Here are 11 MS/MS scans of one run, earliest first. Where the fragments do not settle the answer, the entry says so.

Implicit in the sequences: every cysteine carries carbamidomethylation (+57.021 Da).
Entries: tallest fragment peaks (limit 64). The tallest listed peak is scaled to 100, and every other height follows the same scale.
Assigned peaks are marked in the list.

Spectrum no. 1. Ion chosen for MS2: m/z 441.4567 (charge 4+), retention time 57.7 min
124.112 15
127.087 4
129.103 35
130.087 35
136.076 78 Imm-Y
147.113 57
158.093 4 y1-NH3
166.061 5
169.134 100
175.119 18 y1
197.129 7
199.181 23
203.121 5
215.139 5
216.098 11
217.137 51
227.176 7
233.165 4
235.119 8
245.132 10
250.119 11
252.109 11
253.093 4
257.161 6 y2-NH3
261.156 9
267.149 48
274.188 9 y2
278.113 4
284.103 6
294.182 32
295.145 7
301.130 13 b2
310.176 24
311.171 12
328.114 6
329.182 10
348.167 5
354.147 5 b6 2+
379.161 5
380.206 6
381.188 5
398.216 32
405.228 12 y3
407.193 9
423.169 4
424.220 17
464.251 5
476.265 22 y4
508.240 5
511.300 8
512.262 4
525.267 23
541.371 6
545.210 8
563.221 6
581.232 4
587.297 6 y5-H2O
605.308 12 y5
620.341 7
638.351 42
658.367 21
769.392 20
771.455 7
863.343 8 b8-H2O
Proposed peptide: YHPHGDSSIYEAMVR via the M+1 peak [firm]
Elemental formula: C77H112N22O24S
Bond coverage: 7 of 14

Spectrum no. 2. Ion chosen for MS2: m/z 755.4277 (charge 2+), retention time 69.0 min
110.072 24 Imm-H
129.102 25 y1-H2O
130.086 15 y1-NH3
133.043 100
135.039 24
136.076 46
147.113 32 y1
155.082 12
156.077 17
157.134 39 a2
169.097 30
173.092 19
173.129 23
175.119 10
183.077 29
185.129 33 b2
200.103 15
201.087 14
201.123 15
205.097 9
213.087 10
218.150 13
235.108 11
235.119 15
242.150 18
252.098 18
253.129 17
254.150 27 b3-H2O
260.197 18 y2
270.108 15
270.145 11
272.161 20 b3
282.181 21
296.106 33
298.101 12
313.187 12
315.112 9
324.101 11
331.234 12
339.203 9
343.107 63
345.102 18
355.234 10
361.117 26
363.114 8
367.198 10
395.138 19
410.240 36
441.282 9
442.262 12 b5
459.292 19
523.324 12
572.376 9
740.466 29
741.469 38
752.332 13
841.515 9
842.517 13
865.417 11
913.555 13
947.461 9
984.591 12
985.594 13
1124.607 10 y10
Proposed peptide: ALSLGQSNDHLILK via the M+1 peak [fair]

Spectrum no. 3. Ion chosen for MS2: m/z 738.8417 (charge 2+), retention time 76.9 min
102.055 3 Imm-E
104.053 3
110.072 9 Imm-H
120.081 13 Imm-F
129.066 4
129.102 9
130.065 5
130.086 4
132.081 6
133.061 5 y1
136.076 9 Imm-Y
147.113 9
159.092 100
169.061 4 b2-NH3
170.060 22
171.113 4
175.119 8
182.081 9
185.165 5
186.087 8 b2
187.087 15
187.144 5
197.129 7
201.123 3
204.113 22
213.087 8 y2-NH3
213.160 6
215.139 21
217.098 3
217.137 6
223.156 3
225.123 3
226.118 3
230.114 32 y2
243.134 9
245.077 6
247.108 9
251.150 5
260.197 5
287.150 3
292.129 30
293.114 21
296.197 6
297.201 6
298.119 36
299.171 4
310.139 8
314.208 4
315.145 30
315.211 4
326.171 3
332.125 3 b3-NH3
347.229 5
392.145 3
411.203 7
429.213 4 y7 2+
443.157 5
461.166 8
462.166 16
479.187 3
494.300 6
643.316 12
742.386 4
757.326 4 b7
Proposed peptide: GQYGDVHIEFTPN [tentative]

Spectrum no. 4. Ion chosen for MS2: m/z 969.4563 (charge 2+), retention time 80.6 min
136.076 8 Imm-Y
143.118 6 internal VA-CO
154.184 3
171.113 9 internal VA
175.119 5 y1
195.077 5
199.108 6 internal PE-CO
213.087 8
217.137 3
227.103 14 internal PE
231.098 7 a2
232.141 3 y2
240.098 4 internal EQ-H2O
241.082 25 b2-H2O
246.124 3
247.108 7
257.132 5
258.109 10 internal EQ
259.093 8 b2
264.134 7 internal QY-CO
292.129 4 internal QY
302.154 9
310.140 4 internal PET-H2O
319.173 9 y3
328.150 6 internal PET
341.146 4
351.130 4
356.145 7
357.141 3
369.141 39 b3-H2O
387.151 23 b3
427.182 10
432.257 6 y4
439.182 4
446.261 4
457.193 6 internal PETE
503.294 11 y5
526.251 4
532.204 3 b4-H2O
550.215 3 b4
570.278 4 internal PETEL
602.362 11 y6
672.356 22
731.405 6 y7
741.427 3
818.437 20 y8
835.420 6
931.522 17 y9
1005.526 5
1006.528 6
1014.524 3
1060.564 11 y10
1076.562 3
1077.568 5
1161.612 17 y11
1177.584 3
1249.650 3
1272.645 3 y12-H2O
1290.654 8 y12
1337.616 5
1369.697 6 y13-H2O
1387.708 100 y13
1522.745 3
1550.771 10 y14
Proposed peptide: EEQYPETELSEVALSGR via the M+1 peak [good]
Elemental formula: C82H129N21O33
Bond coverage: 15 of 16
Protein's organism: Staphylococcus aureus

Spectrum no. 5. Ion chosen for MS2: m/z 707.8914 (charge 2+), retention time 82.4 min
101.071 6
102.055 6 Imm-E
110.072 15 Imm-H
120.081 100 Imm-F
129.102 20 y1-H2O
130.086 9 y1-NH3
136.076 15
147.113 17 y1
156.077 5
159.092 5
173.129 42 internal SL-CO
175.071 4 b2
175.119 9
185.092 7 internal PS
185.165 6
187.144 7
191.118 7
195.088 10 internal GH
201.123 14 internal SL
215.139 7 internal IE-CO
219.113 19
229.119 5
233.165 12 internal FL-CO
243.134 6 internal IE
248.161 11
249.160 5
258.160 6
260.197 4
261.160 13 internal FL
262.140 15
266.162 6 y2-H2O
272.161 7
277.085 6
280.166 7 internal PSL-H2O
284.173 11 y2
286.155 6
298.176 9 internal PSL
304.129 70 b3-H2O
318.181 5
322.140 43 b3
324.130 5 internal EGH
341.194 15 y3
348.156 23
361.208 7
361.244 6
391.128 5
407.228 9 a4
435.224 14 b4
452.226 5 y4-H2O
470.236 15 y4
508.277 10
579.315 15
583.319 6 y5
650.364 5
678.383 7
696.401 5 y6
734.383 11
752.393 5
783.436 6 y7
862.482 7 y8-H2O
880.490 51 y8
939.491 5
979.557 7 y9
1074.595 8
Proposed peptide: SSFLVPSLIEGHK via the M+1 peak [firm]
Elemental formula: C65H104N16O19
Bond coverage: 11 of 12

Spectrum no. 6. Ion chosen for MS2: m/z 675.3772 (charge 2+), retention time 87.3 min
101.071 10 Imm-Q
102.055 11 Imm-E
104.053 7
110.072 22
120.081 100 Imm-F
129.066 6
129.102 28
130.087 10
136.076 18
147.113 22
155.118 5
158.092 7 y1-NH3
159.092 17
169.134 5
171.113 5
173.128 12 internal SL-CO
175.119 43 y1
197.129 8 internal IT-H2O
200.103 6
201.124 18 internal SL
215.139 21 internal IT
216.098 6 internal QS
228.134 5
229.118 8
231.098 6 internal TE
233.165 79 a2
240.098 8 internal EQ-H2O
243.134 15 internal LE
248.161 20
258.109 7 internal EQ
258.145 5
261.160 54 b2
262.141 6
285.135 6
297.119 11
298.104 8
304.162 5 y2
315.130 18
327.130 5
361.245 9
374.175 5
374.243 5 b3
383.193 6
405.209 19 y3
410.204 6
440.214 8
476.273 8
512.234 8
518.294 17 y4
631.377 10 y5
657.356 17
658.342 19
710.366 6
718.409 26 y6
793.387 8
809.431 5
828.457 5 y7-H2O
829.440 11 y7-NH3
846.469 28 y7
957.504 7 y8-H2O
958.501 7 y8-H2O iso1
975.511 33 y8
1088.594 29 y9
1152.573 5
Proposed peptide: LFLEQSLITER via the M+1 peak [firm]
Elemental formula: C61H101N15O19
Bond coverage: 9 of 10

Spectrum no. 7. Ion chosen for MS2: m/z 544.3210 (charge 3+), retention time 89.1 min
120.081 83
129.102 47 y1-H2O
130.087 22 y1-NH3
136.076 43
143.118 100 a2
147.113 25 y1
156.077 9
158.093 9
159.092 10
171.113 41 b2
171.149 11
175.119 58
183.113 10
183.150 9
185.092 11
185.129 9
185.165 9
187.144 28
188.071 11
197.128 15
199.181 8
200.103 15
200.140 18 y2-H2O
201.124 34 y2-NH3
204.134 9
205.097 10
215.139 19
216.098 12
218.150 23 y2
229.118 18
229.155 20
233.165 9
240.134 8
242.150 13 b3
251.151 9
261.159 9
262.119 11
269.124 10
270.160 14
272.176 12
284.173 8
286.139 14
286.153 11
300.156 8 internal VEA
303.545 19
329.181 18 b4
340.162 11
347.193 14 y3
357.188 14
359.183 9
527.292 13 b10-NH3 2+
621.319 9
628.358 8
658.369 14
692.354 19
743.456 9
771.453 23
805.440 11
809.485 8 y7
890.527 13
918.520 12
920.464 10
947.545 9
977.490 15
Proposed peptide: GIASQLLHHLIVEAK via the M+2 peak [firm]
Elemental formula: C74H125N21O20
Bond coverage: 7 of 14

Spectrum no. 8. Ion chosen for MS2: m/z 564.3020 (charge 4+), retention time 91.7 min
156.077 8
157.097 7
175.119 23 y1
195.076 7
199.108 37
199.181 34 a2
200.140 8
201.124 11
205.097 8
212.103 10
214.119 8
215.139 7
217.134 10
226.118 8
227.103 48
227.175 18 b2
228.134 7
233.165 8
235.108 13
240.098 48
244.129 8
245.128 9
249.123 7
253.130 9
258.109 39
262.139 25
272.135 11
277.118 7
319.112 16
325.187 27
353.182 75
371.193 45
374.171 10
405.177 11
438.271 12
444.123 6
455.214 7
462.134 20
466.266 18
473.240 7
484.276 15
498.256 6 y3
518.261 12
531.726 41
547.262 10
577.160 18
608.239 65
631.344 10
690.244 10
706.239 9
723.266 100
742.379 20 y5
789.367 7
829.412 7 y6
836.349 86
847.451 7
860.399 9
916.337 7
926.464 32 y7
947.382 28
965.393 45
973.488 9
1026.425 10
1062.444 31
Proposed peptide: ILYIHGGFNALQPSPFHWR via the M+1 peak [fair]

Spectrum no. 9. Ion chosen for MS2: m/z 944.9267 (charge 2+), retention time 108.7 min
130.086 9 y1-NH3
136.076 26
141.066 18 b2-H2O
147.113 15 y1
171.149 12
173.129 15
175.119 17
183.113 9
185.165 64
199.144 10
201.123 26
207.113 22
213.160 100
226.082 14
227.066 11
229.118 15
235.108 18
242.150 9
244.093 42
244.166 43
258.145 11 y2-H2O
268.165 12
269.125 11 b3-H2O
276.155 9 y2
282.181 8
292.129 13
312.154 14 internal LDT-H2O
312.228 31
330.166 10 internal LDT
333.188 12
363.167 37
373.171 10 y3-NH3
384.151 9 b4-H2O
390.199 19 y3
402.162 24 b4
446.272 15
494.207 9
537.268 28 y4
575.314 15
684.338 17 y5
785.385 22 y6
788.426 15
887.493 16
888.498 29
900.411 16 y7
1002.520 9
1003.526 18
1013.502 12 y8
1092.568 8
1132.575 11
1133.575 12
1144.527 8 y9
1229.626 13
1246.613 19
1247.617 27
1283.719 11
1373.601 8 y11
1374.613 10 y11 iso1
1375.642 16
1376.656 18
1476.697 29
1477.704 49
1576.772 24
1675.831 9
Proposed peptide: GTQDINDMLDTFFNEK via the M+1 peak [firm]
Elemental formula: C81H122N20O30S
Bond coverage: 11 of 15

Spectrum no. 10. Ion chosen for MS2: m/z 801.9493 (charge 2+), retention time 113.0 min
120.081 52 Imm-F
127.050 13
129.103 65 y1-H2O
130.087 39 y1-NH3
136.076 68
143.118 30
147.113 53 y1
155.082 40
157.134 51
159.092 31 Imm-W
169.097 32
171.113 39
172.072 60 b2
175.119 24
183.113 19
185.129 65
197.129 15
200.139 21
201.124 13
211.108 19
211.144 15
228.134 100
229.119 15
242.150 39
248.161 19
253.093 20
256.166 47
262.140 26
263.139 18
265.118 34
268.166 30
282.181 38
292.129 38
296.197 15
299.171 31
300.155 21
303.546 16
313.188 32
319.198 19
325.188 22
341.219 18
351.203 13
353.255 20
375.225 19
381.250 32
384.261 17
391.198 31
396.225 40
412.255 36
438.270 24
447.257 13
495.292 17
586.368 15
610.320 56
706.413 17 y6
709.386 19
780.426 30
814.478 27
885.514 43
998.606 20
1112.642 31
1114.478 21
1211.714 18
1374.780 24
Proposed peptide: GNIPTWNLFGLEIK via the M+1 peak [speculative]

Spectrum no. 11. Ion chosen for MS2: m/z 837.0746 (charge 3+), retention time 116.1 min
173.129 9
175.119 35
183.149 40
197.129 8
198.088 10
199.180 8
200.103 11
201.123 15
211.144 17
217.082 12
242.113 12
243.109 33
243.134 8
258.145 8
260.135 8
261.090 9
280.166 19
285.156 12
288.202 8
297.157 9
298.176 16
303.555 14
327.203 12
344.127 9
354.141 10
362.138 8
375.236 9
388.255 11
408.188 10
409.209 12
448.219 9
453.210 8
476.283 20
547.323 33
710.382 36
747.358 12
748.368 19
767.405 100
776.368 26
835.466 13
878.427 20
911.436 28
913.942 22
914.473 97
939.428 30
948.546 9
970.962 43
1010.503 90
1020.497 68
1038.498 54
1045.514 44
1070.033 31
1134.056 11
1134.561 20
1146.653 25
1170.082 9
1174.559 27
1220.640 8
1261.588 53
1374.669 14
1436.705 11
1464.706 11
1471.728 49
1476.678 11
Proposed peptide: no reliable match

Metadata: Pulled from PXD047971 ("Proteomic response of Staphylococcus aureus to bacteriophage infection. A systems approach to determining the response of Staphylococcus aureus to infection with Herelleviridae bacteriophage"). In terms of species, the sample is from Staphylococcus aureus. The study asks how a phage-resistant clinical Staphylococcus aureus strain of sequence type 239 responds to infection with a Herelleviridae phage. Exponential cultures were either infected with phage vB_SauM-515A1 at MOI 10 or left uninfected for 30 min, in three biological replicates, and analysed by proteomics alongside transcriptomics. Cells were lysed with lysostaphin and deoxycholate, reduced with TCEP, alkylated with chloroacetamide, precipitated with chloroform-methanol, digested with trypsin and desalted on C18. Analysis was by nanoLC reversed-phase C18 on a Q Exactive HF-X with nano-ESI. Sample conditions: strain: SA191REV (sequence type 239); material: cells; medium: LB. Proteins were proteolysed with trypsin.